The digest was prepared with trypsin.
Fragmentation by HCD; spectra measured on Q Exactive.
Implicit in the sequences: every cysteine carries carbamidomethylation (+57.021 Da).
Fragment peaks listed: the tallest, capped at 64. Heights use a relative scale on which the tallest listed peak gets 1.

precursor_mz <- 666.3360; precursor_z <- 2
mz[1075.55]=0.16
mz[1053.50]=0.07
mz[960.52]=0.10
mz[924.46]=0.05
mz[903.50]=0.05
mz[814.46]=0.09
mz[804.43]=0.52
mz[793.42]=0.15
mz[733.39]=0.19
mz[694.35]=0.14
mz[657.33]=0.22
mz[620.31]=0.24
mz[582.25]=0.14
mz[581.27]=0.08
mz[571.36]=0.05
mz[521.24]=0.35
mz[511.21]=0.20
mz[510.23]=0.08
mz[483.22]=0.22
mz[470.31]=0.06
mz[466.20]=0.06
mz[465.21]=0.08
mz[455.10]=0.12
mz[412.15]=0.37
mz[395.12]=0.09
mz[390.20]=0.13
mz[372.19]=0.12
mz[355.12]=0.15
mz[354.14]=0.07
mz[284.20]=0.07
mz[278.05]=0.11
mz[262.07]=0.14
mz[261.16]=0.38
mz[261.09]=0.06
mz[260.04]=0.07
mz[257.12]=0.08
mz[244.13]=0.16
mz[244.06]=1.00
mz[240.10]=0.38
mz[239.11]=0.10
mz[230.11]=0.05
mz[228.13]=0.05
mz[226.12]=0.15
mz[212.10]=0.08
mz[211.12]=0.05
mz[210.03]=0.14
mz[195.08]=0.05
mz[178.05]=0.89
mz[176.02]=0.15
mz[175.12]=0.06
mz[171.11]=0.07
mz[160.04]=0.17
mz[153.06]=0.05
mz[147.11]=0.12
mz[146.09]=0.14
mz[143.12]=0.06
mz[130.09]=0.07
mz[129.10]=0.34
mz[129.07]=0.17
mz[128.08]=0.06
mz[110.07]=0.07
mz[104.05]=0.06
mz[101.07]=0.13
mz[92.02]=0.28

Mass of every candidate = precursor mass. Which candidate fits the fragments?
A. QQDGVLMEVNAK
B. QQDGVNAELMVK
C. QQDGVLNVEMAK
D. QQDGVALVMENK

D; QQDGVALVMENK.

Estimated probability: 0.99
What each peak is:
  101.07 a1
  104.05 imm M
  129.10 y1-H2O
  130.09 y1-NH3
  143.12 int. VA-CO
  147.11 y1
  171.11 int. VA
  228.13 int. GVA
  239.11 b2-H2O
  240.10 b2-NH3
  244.13 y2-NH3
  257.12 b2
  261.09 int. ME
  261.16 y2
  284.20 int. VAL
  354.14 b3-H2O
  355.12 b3-NH3
  372.19 y3-H2O
  390.20 y3
  412.15 b4-NH3
  510.23 b5-H2O
  511.21 b5-NH3
  521.24 y4
  581.27 b6-H2O
  582.25 b6-NH3
  620.31 y5
  657.33 precursor-H2O(2+)
  694.35 b7-H2O
  733.39 y6
  793.42 b8-H2O
  804.43 y7
  903.50 y8
  924.46 b9-H2O
  960.52 y9
  1053.50 b10-H2O
  1075.55 y10